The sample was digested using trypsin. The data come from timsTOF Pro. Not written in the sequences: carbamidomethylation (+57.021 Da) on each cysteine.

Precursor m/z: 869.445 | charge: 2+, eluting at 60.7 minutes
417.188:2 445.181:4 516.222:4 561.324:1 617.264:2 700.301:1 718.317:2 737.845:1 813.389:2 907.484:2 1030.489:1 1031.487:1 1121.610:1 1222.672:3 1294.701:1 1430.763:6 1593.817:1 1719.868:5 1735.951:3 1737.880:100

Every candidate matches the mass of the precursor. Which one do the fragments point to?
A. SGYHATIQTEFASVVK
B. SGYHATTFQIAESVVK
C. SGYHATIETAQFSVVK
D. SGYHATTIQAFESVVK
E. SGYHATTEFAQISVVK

The answer is D, SGYHATTIQAFESVVK. Count the b and y ions that match: 8 for A, 9 for B, 9 for C, 11 for D and 9 for E.

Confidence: 0.99
Peak identities: [(417.188, "a4"), (445.181, "b4"), (516.222, "b5"), (561.324, "y5"), (617.264, "b6"), (700.301, "b7-H2O"), (718.317, "b7"), (737.845, "b14-H2O(2+)"), (813.389, "b8-H2O"), (907.484, "y8"), (1030.489, "b10"), (1031.487, "b10 13C"), (1121.610, "y10"), (1222.672, "y11"), (1430.763, "y13"), (1593.817, "y14"), (1737.880, "precursor")]